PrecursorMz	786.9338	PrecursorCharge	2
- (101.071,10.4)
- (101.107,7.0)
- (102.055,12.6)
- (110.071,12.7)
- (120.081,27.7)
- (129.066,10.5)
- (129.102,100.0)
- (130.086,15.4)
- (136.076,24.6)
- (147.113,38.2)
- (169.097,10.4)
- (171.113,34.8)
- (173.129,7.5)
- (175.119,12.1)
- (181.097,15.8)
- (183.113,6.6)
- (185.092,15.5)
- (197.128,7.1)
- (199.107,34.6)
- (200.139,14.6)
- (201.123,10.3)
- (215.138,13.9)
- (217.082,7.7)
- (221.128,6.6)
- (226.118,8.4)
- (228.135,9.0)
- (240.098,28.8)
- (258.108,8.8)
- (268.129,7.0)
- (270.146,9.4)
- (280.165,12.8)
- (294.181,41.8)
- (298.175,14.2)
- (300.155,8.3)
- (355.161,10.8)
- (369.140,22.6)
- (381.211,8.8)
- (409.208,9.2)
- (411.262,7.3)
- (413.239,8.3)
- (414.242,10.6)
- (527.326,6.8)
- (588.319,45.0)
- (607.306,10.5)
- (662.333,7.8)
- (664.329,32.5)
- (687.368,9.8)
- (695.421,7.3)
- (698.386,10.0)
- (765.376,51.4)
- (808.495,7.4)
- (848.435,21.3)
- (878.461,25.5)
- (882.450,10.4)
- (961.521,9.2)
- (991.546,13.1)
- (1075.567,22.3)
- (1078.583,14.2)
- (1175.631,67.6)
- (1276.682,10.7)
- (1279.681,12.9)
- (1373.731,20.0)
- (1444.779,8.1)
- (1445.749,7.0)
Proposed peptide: KAPTPSLITGPTDFK, 99%
Modified residues: none; Theoretical neutral mass: 1571.8559 Da; Matched intensity: 72%; Bond coverage: 13 of 14; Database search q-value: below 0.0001; Protein: Epidermal growth factor receptor pathway substrate clone 15, isoform A (Eps-15, Q9W111); Residues: 967-981; Species: Drosophila melanogaster; Stretches of unproven order: P11-T12
Ion assignments:
129.102,y1-18
1175.631,y11
765.376,y7
588.319,y11^2+
294.181,y2
147.113,y1
171.113,internal-PT-28
199.107,internal-PT
664.329,y6
120.081,immonium F
878.461,y8
1373.731,y13
181.097,internal-PT-18
185.092,internal-PS
130.086,y1-17
200.139,b2
1078.583,y10
298.175,internal-PSL
215.138,internal-IT
991.546,y9
1279.681,b13
280.165,b3-17
1276.682,y12
607.306,y5
169.097,internal-AP
201.123,internal-SL
687.368,y13^2+
270.146,internal-APT
409.208,y3
381.211,b4-17
1444.779,y14
217.082,internal-TD
173.129,internal-SL-28
808.495,b8
411.262,internal-PSLI
197.128,internal-IT-18
101.107,a1
183.113,b2-17

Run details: The sample was sourced from Drosophila melanogaster. The enzyme used for digestion was trypsin. Precursors were fragmented using HCD; instrument: Q Exactive.